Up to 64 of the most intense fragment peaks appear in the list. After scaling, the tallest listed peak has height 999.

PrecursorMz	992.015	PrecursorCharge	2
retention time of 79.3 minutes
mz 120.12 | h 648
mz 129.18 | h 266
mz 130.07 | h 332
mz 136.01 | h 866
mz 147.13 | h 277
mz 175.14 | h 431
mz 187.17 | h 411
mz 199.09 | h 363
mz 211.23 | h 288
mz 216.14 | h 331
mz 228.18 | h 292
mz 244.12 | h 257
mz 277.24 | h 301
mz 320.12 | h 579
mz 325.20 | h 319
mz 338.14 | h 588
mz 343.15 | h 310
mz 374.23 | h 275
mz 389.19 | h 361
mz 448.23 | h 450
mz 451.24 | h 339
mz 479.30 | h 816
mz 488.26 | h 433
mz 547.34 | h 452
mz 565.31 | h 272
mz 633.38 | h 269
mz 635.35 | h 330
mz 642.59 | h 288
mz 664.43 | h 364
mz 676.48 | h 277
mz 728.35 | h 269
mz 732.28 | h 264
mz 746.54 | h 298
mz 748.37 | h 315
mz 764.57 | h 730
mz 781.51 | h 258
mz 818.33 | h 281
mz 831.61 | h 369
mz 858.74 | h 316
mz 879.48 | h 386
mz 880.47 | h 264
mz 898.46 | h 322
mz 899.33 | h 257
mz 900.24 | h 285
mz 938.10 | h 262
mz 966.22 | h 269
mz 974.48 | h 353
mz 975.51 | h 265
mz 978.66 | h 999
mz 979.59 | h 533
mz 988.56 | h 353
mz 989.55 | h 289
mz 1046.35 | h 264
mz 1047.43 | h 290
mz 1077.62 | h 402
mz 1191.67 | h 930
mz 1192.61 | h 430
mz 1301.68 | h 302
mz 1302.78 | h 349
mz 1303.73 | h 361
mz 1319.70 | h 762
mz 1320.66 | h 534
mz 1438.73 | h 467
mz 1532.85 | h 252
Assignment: SSYINVQNVVDEFVTLR (confidence 0.99)
Formula: C88H139N23O29
Explained intensity: 49%
Backbone bonds with an ion: 12 of 16
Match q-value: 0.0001
Neutral mass: 1982.015 Da
Order not fixed by the main ion series: S1-Y3, T15-R17
Ions assigned: F immonium (120.12) | Y immonium (136.01) | a2 (147.13) | y1 or b2 (175.14) | b3-18 (320.12) | b3 (338.14) | y3 (389.19) | b4 (451.24) | y4 (488.26) | b5-18 (547.34) | b5 (565.31) | y5 (635.35) | b6 (664.43) | y6 (764.57) | y7 (879.48) | y7 13C (880.47) | y8 (978.66) | y8 13C (979.59) | y9 (1077.62) | y10 (1191.67) | y10 13C (1192.61) | y11 (1319.70) | y11 13C (1320.66) | y13 (1532.85)

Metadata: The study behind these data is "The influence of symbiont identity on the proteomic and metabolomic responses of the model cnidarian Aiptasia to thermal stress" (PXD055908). Taxon: Exaiptasia diaphana. Experimental condition: material: host tissue fraction (symbionts removed). Protein cleavage by trypsin. The measurements used Orbitrap Fusion Lumos as the mass spectrometer and HCD for fragmentation. Fragment m/z values are accurate only to about 0.5.